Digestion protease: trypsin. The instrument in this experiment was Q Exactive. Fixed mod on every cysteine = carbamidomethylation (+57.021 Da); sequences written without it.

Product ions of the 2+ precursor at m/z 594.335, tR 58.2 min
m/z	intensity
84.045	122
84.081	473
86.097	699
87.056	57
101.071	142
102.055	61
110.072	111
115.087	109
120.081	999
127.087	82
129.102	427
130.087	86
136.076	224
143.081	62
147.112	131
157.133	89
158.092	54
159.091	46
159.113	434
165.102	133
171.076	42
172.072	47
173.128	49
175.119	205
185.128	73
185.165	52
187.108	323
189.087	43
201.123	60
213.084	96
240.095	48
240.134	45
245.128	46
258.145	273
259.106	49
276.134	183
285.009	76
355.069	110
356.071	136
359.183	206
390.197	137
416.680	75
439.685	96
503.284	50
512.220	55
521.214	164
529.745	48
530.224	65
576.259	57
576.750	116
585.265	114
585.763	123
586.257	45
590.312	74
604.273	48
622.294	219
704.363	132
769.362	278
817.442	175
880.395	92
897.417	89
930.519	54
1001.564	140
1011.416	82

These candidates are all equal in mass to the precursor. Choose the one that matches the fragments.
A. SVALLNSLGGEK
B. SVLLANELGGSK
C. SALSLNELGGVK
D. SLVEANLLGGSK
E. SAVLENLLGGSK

Answer: A
Matches among the b and y ions: 10 for A, 5 for B, 1 for C, 2 for D and 4 for E.

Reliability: confident, 99%
Ions assigned: {"E-H2O immonium": 84.045, "K-NH3 immonium": 84.081, "L/I immonium": 86.097, "N immonium": 87.056, "E immonium": 102.055, "y1-H2O": 129.102, "y1-NH3": 130.087, "y1": 147.112, "a2": 159.113, "b2": 187.108, "b3-H2O": 240.134, "b3": 258.145, "y4": 390.197, "y5": 503.284, "y6": 590.312, "y7": 704.363, "y8": 817.442, "y9": 930.519, "y10": 1001.564}